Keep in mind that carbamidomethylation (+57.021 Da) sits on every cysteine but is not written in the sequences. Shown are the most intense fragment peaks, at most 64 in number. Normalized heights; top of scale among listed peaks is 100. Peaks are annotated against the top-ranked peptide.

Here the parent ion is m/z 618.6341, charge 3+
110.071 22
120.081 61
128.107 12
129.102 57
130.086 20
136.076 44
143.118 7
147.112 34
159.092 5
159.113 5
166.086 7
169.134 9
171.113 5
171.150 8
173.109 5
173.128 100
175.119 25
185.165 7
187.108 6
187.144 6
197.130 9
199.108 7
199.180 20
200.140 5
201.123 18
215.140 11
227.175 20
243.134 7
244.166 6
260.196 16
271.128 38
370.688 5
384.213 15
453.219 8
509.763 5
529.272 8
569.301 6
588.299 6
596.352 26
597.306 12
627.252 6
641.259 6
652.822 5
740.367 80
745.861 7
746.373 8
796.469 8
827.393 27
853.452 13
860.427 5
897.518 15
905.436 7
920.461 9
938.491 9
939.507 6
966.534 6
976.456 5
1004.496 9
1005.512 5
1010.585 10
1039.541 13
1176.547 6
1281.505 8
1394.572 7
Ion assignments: y1 +K 147.112 | y2 +L 260.196 | y3²⁺ +I 187.144 | y9 1176.547 | y10²⁺ +K 652.822 | y12²⁺ +GE 745.861 | y13²⁺ +Y 827.393 | b2 +SI 201.123 | b8 976.456 | y1-H2O 129.102 | y1-NH3 130.086 | a2 173.128 | immonium F 120.081 | immonium Y 136.076
Candidate: SIYGEKFEDENFILK, carrying a sodium ion in place of a proton (+21.982 Da) at an undetermined site [0.90]
Source protein: Peptidyl-prolyl cis-trans isomerase A (PPIA, P62937)
Observed mass: 1852.880 Da

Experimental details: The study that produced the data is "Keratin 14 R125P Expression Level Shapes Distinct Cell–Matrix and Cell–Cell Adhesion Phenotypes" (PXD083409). Species: Homo sapiens. The sample: material: integrin adhesion complexes from keratinocytes; time: 72 h culture; extract: DTBP-crosslinked integrin adhesion complex isolation, in-gel trypsin digestion. The proteins underwent trypsin digestion. MS instrument: Q Exactive HF.